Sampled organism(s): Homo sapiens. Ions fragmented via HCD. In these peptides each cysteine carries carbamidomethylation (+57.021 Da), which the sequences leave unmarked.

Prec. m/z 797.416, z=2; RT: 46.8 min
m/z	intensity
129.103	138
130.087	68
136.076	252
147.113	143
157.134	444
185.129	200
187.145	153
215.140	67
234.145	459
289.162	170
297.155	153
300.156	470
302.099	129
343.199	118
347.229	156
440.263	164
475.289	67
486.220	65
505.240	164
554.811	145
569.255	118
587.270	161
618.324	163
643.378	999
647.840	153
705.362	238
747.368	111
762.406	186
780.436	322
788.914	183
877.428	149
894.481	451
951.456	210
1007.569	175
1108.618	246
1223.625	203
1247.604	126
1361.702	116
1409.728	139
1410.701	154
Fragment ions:
* 129.103 = y1-H2O
* 130.087 = y1-NH3
* 147.113 = y1
* 157.134 = a2
* 185.129 = b2
* 187.145 = internal-TI-CO
* 215.140 = internal-TI
* 234.145 = y2
* 297.155 = internal-PAQ
* 300.156 = b3
* 302.099 = internal-DAD
* 347.229 = y3
* 475.289 = y4
* 486.220 = b5
* 554.811 = y10^2+
* 569.255 = b6-H2O
* 587.270 = b6
* 643.378 = y6
* 647.840 = y12^2+
* 705.362 = y13^2+
* 780.436 = y7
* 788.914 = p-NH3^2+
* 894.481 = y8
* 951.456 = b9
* 1007.569 = y9
* 1108.618 = y10
* 1247.604 = b12
Putative peptide: ALDADTINHPAQLSK (0.99)
PTMs: none
Formula: C68H112N20O24
Theoretical neutral mass: 1592.8158 Da
Matched intensity: 75%
Protein match: Voltage-dependent L-type calcium channel subunit beta-1 (CACNB1, Q02641)
Location: 320-334
Precursor neutral mass: 1592.817 Da
Order not fixed by the main ion series: A1-L2, A4-D5, P10-A11